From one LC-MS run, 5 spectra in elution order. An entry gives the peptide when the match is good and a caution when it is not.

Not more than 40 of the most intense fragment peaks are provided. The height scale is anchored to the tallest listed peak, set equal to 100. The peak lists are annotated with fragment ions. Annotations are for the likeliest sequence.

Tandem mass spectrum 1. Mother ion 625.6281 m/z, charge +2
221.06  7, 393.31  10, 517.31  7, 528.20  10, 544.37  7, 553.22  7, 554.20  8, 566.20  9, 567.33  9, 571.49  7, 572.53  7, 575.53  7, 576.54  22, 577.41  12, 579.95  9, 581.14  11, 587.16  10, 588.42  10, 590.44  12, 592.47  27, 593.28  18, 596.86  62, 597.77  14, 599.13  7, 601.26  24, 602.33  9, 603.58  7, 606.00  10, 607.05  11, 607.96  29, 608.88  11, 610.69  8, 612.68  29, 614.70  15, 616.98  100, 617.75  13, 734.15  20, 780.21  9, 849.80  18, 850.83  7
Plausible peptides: no reliable match

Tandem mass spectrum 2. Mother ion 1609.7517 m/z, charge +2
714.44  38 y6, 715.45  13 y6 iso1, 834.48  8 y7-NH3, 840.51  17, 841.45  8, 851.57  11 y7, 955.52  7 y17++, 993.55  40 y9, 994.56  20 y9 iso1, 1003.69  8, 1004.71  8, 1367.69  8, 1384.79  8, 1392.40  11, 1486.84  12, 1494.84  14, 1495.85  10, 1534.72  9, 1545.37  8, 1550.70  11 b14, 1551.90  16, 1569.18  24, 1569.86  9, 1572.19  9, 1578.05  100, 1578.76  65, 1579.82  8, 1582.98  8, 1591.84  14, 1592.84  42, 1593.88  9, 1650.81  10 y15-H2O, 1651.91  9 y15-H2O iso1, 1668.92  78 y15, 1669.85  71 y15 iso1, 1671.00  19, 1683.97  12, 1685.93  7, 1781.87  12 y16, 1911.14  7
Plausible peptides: {"AAM(+15.99)FPETLDEGMQIPSTQFDAAHPTNVQR": "45%", "AAMFPETLDEGM(+15.99)QIPSTQFDAAHPTNVQR": "45%"}
The peaks do not settle the modification site.
Protein: Catenin beta-1 (CTNNB1, P35222)

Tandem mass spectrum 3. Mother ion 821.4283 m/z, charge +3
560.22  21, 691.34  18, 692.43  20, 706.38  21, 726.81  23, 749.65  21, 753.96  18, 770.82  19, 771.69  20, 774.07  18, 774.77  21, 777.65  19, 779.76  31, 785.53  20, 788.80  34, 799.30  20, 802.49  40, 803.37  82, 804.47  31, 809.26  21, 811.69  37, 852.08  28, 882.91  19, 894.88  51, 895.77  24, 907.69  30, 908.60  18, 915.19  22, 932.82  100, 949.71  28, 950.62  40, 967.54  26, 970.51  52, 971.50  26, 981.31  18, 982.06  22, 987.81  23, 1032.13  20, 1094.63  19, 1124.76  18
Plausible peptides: unidentified

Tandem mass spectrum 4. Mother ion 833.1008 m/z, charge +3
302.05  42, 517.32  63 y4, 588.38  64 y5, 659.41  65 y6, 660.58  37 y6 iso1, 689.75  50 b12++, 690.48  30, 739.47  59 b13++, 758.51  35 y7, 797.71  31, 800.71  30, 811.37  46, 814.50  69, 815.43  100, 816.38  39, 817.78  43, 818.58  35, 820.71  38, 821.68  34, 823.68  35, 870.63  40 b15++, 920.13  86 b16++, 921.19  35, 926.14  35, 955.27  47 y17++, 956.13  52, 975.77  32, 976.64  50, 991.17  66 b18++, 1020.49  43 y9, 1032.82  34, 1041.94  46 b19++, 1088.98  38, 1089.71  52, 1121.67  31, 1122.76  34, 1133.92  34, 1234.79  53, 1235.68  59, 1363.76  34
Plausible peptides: {"MSEQIFTNVTQVVDFVAATLQR": "90%"}
PTMs: none
Chemical formula: C110H177N29O35S
Mass error: +4.9 ppm
Cleavages seen: 8 of 21
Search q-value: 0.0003
Protein: Transport and Golgi organization protein 6 homolog (TANGO6, Q9C0B7)
Residues whose order the peaks leave open: M1-I5, F6-V12, D14-F15, L20-R22

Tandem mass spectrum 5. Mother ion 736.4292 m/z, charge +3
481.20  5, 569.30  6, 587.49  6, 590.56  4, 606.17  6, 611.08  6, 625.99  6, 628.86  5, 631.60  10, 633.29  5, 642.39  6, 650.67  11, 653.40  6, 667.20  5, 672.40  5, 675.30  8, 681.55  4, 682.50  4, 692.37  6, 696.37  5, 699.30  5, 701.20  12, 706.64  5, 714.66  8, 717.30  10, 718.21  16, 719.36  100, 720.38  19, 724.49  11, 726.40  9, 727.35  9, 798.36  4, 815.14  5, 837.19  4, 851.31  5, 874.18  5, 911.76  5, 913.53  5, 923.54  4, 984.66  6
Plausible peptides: unknown

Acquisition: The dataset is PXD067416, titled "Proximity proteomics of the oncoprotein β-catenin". The sample was obtained from Homo sapiens. Conditions of this sample: strain: HEK293T; material: cells, streptavidin pull-down of biotinylated proteins; genotype: BioID-CTNNB1 fusion, transient; treatment: biotin; dose: 50 µM biotin; time: 18 h biotin labelling; medium: DMEM with 10% fetal bovine serum. Enzyme used for proteolysis: trypsin. Spectra were acquired by CID fragmentation; the instrument was LTQ Orbitrap Velos. Low-resolution MS/MS; allow 0.5 m/z on fragment masses.